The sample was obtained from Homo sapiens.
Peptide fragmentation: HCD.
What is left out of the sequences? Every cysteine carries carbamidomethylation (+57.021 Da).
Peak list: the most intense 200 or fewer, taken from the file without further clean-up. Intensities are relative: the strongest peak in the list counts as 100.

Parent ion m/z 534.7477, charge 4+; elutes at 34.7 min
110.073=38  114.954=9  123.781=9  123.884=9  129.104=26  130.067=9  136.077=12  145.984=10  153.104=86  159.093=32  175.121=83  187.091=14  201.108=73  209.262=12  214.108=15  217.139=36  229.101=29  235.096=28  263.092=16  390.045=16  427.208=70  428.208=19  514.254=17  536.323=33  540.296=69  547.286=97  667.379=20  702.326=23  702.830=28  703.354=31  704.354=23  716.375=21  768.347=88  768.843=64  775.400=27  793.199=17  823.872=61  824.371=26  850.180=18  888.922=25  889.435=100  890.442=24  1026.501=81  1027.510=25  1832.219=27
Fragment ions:
175.12  y_1
427.21  y_3
214.11  y_3++
540.30  y_4
703.35  y_5
889.44  y_6
1026.50  y_7
768.35  y_11++
888.92  y_13++
229.10  b_2
702.33  y_10-NH3++
823.87  y_12-NH3++
201.11  a_2
235.10  int(MM-CO)
263.09  int(MM)
110.07  imm H
136.08  imm Y
159.09  imm W
428.21  y_3 isotope
702.83  y_10-NH3++ isotope
704.35  y_5 isotope
768.84  y_11++ isotope
824.37  y_12-NH3++ isotope
890.44  y_6 isotope
1027.51  y_7 isotope
Peptide candidates:
#1 PMMLQDQEHHWYLHDR - 99%
Chemical formula: C94H134N28O26S2
Calculated monoisotopic mass: 2134.9465 Da
Explained intensity: 68%
Protein: Kallistatin (SERPINA4, P29622)
Protein's organism: Homo sapiens